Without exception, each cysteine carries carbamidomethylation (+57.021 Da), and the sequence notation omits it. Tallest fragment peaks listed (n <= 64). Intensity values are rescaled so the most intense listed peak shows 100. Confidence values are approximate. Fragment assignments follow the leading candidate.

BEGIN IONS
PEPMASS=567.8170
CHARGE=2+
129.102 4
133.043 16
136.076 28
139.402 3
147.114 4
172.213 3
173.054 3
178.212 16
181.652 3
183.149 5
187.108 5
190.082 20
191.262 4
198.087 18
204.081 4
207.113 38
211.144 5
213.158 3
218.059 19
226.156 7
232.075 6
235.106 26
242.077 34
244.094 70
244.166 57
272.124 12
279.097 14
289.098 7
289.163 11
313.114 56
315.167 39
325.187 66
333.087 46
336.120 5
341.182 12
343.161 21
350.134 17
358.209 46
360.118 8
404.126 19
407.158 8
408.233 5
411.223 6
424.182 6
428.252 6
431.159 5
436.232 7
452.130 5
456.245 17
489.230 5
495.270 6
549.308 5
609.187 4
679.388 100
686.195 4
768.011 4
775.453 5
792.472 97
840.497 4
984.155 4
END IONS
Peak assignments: 147.114 (y1) | 244.166 (y2) | 495.270 (y4) | 679.388 (y6) | 792.472 (y7) | 244.094 (b3) | 343.161 (b4) | 456.245 (b5) | 129.102 (y1-H2O) | 226.156 (y2-H2O) | 775.453 (y7-NH3) | 315.167 (a4) | 428.252 (a5) | 272.124 (GDV internal) | 436.232 (LANH internal)
Candidate: AGDVLLANHPK [high, 95%]
Chemical formula: C50H83N15O15
Calculated monoisotopic mass: 1133.6193 Da
Error: +0.1 ppm
Organism: Trichoplusia ni
Neutral mass: 1133.619 Da
Residues the ladder does not order: A1-D3, L6-A7, N8-H9

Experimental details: Species listed for the study: Spodoptera frugiperda and Trichoplusia ni. Sample conditions: strain: High Five; material: cells; extract: tryptic peptides, high pH reversed-phase prefractionated; method: MaxQuant Andromeda peak list, HCD FTMS. The protease used was trypsin. Where isotope peaks gave a fragment's charge, it was converted to its singly charged m/z.